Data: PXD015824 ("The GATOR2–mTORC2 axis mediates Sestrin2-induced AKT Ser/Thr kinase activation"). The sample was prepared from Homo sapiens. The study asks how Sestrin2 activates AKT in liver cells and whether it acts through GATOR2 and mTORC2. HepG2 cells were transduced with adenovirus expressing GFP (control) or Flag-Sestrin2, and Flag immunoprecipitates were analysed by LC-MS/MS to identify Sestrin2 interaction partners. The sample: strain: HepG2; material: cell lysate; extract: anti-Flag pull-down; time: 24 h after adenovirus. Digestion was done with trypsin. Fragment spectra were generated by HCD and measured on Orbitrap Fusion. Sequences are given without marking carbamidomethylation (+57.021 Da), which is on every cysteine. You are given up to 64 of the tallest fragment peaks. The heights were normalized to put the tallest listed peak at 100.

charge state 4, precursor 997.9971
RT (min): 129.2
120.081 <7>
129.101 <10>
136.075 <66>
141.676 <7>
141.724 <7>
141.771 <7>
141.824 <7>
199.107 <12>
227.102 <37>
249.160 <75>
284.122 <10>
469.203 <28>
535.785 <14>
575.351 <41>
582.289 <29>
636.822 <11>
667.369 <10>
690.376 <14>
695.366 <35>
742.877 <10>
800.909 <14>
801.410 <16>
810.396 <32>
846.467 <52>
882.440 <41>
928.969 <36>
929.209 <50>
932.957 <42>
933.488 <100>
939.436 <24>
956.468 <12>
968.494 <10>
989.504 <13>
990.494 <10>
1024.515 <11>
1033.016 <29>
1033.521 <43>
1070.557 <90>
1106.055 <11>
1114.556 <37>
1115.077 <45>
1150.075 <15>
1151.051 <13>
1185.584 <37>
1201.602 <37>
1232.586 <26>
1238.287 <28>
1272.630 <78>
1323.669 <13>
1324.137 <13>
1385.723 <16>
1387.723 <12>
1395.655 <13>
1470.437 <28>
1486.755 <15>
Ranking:
1. LYPEGGQ[Deamidated]LLDEKFQAAYSLTYNTIAMHSGVDTSVLR (about even)
2. LYPEGGQLLDEKFQ[Deamidated]AAYSLTYNTIAMHSGVDTSVLR (less likely)
Neutral mass: 3987.959 Da
Ions assigned for the leading candidate: 120.081 imm(F), 136.075 imm(Y), 199.107 int PE-CO, 227.102 int PE, 249.160 a2, 284.122 int PEG, 535.785 y10^2+, 575.351 y5, 636.822 y12^2+, 690.376 y6, 800.909 y15^2+, 801.410 b14-H2O^2+, 810.396 b14^2+, 846.467 y8, 882.440 y16^2+, 932.957 y17^2+, 933.488 y9, 989.504 y18^2+, 1024.515 y19-NH3^2+, 1033.016 y19^2+, 1033.521 y19^2+ 13C, 1070.557 y10, 1106.055 y20-NH3^2+, 1114.556 y20^2+, 1150.075 y21^2+, 1185.584 y22^2+, 1201.602 y11, 1238.287 y34^3+, 1272.630 y12, 1385.723 y13, 1486.755 y14